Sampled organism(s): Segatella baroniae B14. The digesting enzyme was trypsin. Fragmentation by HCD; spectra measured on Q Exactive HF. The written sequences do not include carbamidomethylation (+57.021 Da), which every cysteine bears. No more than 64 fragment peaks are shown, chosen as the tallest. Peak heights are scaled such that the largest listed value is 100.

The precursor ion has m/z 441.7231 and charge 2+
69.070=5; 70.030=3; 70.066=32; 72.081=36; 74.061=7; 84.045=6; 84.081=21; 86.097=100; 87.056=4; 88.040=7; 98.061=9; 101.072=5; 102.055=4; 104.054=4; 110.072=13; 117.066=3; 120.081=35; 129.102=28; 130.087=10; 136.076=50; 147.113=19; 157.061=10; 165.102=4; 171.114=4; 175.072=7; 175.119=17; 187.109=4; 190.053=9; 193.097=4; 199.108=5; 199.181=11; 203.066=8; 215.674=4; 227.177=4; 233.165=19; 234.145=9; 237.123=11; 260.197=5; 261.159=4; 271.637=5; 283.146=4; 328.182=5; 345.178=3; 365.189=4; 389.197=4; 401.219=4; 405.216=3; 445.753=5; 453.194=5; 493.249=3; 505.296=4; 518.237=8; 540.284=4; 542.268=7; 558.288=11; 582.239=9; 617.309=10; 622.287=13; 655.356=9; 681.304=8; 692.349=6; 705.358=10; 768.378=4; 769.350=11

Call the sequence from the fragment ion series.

The precursor at m/z 441.7231, charge 2+, has a neutral mass of 881.432 Da.

y ladder as read from the C-terminus, with water plus a proton (19.018) as the base:
y1 147.113: +128.095 = K
y3 365.189: +218.076 = possibly A + M(+15.99), or M + S
y4 493.249: +128.060 = Q
y5 622.287: +129.038 = E
y6 769.350: +147.063 = F
From: last y ion; to: whole peptide (MH+); difference: 113.09 = L/I

Result: LFEQ{218.076}K, incomplete where a mass is shown. Mass does not tell L from I, so L stands for either.

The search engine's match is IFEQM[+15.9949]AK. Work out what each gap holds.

The gap of 218.076 is M[+15.9949]A, calculated 218.073.
Its calculated mass is 881.432 Da, and the precursor gives 881.432.

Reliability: 99%
Matched peaks:
84.05,imm E-H2O
84.08,imm K-NH3
86.10,imm L/I
101.07,imm Q
102.06,imm E
104.05,imm M
120.08,imm F
129.10,y1-H2O
130.09,y1-NH3
147.11,y1
233.17,a2
261.16,b2
365.19,y3
493.25,y4
558.29,y5-CH4SO
622.29,y5
705.36,y6-CH4SO
769.35,y6